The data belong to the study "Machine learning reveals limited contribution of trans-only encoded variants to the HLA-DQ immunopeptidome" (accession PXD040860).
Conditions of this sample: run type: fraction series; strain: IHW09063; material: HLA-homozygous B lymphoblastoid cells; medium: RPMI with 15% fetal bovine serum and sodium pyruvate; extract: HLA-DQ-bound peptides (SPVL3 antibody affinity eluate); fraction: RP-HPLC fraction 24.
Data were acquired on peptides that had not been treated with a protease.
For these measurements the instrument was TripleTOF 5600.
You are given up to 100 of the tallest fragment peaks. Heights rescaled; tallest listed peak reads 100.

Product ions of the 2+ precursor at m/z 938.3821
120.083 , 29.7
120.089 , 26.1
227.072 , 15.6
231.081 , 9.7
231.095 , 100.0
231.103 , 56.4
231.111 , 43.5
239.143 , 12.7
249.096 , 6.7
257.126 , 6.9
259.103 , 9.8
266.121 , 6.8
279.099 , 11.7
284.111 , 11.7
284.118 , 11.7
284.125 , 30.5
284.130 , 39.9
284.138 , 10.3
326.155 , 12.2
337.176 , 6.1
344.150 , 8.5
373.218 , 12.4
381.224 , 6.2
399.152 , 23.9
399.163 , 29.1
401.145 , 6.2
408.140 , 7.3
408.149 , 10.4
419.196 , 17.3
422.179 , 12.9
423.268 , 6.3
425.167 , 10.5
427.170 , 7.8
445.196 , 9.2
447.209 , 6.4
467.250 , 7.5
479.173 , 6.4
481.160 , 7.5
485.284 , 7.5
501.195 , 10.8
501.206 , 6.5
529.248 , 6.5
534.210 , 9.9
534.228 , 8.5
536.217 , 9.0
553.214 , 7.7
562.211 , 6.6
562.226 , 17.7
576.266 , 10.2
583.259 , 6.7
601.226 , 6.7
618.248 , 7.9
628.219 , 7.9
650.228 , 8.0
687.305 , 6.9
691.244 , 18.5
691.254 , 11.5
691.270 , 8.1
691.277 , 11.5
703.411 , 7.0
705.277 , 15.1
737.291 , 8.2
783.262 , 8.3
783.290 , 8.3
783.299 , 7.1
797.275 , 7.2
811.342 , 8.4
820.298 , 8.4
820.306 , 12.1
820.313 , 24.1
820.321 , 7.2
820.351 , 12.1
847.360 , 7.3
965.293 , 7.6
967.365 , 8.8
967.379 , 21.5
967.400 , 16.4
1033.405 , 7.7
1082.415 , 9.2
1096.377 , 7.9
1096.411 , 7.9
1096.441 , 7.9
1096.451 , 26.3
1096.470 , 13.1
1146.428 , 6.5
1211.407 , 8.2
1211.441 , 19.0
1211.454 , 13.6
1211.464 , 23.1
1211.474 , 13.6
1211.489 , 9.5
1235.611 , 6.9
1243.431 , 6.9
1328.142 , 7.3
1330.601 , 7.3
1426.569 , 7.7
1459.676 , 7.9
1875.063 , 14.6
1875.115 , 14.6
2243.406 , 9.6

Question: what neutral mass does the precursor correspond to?
The value is 1874.750 Da, the product of (m/z − 1.00728) and 2.

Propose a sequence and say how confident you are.
* DPADYEEFEDFSSLPD, almost certain

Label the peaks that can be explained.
{"231.095": "y2", "284.125": "b3", "120.083": "F immonium", "399.152": "b4", "1211.441": "b10", "691.254": "b6", "534.210": "a5", "967.365": "b8", "820.298": "b7", "1096.411": "b9", "266.121": "b3-H2O", "562.211": "b5"}